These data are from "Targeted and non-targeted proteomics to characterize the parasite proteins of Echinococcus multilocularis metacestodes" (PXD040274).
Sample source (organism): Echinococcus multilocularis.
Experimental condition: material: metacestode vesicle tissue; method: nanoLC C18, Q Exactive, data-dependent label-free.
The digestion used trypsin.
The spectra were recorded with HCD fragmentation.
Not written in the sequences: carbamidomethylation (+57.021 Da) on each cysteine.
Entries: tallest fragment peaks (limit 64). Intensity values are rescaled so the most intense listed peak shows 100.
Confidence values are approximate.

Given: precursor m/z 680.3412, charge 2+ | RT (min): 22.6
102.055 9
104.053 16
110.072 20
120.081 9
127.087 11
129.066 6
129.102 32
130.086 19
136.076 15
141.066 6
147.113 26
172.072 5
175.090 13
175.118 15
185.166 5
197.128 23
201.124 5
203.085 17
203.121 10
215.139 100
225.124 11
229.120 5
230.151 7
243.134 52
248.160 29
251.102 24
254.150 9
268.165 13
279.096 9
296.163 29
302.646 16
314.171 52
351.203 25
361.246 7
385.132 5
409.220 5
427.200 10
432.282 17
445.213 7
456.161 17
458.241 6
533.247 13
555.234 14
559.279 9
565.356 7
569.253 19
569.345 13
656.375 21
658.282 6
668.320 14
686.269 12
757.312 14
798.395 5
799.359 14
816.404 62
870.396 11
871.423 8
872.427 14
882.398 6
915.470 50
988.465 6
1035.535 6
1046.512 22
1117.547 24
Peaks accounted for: y1 = 147.113, y2 = 248.160, y3 = 361.246, y4 = 432.282, y5 = 569.345, y6 = 656.375, y7 = 816.404, y8 = 915.470, y8²⁺ = 458.241, y9 = 1046.512, y10 = 1117.547, y10²⁺ = 559.279, b2 = 243.134, b3 = 314.171, b4 = 445.213, y1-H2O = 129.102, y1-NH3 = 130.086, y2-H2O = 230.151, y7-H2O = 798.395, b2-H2O = 225.124, b3-H2O = 296.163, b4-H2O = 427.200, a1 = 102.055, a2 = 215.139, int. AM-CO = 175.090, int. AM = 203.085, int. CSH = 385.132, int. SHAI = 409.220, M immonium = 104.053, H immonium = 110.072
Suggested sequence: ELAMVCSHAITK
Confidence: firm
Molecular formula: C57H98N16O18S2 | Calculated monoisotopic mass: 1358.6686 Da | Intensity explained: 64% | Backbone bonds with an ion: 10 of 11 | Order not fixed by the main ion series: E1-L2